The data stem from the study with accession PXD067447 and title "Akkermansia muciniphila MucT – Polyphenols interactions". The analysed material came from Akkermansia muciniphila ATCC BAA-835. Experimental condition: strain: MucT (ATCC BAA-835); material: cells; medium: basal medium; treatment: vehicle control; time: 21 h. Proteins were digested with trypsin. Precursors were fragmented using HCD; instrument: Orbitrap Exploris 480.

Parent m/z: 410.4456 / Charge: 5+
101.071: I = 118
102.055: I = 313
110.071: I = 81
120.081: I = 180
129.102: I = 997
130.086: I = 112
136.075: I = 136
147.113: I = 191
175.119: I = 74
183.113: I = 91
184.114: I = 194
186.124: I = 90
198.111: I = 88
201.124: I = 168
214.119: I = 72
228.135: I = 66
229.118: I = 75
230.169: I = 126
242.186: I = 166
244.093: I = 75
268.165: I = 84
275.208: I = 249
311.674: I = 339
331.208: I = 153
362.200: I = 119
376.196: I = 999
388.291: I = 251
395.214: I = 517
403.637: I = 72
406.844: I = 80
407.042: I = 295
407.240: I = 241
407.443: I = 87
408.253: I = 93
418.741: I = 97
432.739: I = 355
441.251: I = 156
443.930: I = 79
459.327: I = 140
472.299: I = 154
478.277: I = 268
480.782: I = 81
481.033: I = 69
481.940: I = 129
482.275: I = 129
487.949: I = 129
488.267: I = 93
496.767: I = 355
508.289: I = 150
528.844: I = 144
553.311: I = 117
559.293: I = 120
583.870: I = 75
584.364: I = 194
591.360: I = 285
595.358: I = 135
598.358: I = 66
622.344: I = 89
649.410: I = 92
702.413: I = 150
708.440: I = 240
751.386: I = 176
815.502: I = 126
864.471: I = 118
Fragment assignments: 147.113 y1 | 275.208 y2 | 388.291 y3 | 459.327 y4 | 230.169 y4 2+ | 702.413 y6 | 815.502 y7 | 408.253 y7 2+ | 472.299 y8 2+ | 528.844 y9 2+ | 649.410 y11 2+ | 395.214 b3 | 198.111 b3 2+ | 622.344 b5 | 311.674 b5 2+ | 751.386 b6 | 376.196 b6 2+ | 864.471 b7 | 432.739 b7 2+ | 496.767 b8 2+ | 553.311 b9 2+ | 129.102 y1-H2O | 130.086 y1-NH3 | 583.870 y10-H2O 2+ | 584.364 y10-NH3 2+ | 406.844 parent-H2O 5+ | 407.042 parent-NH3 5+ | 228.135 int(LN) | 242.186 int(LK) | 244.093 int(NE) | 101.071 imm Q | 102.055 imm E | 110.071 imm H | 407.240 parent-NH3 5+ isotope | 407.443 parent-NH3 5+ 2nd isotope
Proposed peptides: {"RTHLNELQLKINEALKK": "confident"}
PTMs: none
Molecular formula: C90H158N28O26
Precursor error: +0.7 ppm
Intensity explained: 68%
Bond coverage: 12 of 16
Source protein: RNA polymerase, sigma-24 subunit, ECF subfamily (Amuc_0459, B2UNI5)
Precursor neutral mass: 2047.192 Da